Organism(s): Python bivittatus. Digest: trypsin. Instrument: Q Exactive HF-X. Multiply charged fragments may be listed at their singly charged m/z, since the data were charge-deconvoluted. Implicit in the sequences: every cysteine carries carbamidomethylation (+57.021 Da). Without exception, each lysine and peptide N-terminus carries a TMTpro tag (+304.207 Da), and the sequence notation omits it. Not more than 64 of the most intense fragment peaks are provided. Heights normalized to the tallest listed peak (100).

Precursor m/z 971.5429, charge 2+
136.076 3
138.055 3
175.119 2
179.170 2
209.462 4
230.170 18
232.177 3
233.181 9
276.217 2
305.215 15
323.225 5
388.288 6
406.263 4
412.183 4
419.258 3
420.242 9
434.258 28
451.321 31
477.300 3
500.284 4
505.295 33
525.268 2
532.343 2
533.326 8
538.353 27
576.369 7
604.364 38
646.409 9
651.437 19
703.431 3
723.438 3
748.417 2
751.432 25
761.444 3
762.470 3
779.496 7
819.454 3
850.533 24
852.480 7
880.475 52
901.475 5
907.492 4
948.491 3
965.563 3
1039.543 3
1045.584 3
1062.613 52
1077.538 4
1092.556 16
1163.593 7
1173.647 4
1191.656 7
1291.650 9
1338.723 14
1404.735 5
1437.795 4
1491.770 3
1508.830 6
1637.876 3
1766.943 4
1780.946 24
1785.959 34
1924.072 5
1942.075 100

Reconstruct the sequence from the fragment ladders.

Precursor m/z = 971.5429, charge = 2+, neutral mass = 1941.071 Da.

y ions in order from the C-terminus, measured from water plus a proton (19.018):
y1 451.321: +432.303 = K(+304.21)
y2 538.353: +87.032 = S
y3 651.437: +113.084 = L/I
y4 779.496: +128.059 = Q
y5 850.533: +71.037 = A
y6 965.563: +115.030 = D
y7 1062.613: +97.050 = P
y8 1191.656: +129.043 = E
y9 1338.723: +147.067 = F
y10 1437.795: +99.072 = V
y11 1508.830: +71.035 = A
MH+ exceeds the last y ion by 433.25, corresponding to E with the terminal +304.21

Reading the b ions from the N-terminus, with a proton (1.007) as the start:
b1 434.258: +433.251 = E with the terminal +304.21
b2 505.295: +71.037 = A
b3 604.364: +99.069 = V
b4 751.432: +147.068 = F
b5 880.475: +129.043 = E
b7 1092.556: +212.081 = possibly D + P
b8 1163.593: +71.037 = A
b9 1291.650: +128.057 = Q
b10 1404.735: +113.085 = L/I
b11 1491.770: +87.035 = S
Delta (MH+ - H2O - last b): 432.30 = K(+304.21)

The matching peptide is EAVFEPDAQLSK; 1941.070 Da is its calculated mass. The mass differences alone cannot distinguish L from I.

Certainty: almost certain
Peak labels: 305.215 -> intact tag, 406.263 -> a1, 412.183 -> PDAQ internal, 434.258 -> b1, 451.321 -> y1, 477.300 -> a2, 505.295 -> b2, 525.268 -> PDAQL internal, 538.353 -> y2, 576.369 -> a3, 604.364 -> b3, 651.437 -> y3, 723.438 -> a4, 751.432 -> b4, 762.470 -> y4-NH3, 779.496 -> y4, 850.533 -> y5, 852.480 -> a5, 880.475 -> b5, 965.563 -> y6, 1045.584 -> y7-NH3, 1062.613 -> y7, 1092.556 -> b7, 1163.593 -> b8, 1173.647 -> y8-H2O, 1191.656 -> y8, 1291.650 -> b9, 1338.723 -> y9, 1404.735 -> b10, 1437.795 -> y10, 1491.770 -> b11, 1508.830 -> y11, 1942.075 -> prec